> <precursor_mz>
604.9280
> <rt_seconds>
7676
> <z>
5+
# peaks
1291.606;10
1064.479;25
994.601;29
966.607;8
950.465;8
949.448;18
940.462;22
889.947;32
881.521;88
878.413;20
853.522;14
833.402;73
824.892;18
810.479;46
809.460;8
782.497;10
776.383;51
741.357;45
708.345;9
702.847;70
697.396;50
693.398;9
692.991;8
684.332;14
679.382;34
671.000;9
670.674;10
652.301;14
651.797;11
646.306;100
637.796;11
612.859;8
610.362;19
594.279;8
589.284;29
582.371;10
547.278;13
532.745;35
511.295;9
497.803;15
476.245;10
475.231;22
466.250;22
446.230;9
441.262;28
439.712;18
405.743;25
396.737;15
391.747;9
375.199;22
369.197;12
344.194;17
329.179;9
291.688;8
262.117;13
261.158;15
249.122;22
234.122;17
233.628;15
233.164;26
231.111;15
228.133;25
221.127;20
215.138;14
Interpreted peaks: y3 at 375.199; y4 at 446.230; y5 at 547.278; y6 at 684.332; y7 at 741.357; y8 at 878.413; y8^2 at 439.712; y9 at 949.448; y9^2 at 475.231; y10 at 1064.479; y10^2 at 532.745; y11^2 at 589.284; y12 at 1291.606; y12^2 at 646.306; y13^2 at 702.847; y14^2 at 776.383; y15^2 at 833.402; y16^2 at 889.947; y17^2 at 940.462; b5 at 511.295; b6 at 610.362; b7 at 697.396; b8 at 810.479; b8^2 at 405.743; b9 at 881.521; b9^2 at 441.262; b10 at 994.601; b10^2 at 497.803; y12-NH3^2 at 637.796; y15-NH3^2 at 824.892; b7-H2O at 679.382; b8-H2O^2 at 396.737; b12-H2O^2 at 612.859; a6 at 582.371; a9 at 853.522; a10 at 966.607; int(TL) at 215.138; int(FT-CO) at 221.127; int(LN) at 228.133; int(FT-H2O) at 231.111; int(LF-CO) at 233.164; int(NF-CO) at 234.122; int(FT) at 249.122; int(LF) at 261.158; int(NF) at 262.117; int(TLN) at 329.179; int(FTLN) at 476.245
Suggested sequence: APRVSVSLALFTLNFLNIDAHGHTAAER, very high
PTMs: none
Molecular formula: C135H214N40O39
Calculated monoisotopic mass: 3019.5992 Da
Error: +1.5 ppm
Intensity explained: 87%
Backbone bonds with an ion: 21 of 27
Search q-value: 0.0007
Neutral mass: 3019.604 Da

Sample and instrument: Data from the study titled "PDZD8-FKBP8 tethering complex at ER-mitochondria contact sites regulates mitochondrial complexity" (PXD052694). organism=Mus musculus. Biotin 50 µM 30 min labeling; SDS lysis, acetone precipitation, urea denaturation, reduction/alkylation, trypsin digestion, streptavidin bead enrichment of biotinylated peptides; nano-LC C18 120 min gradient, Q Exactive Plus, top-15 HCD DDA. Protease used: trypsin.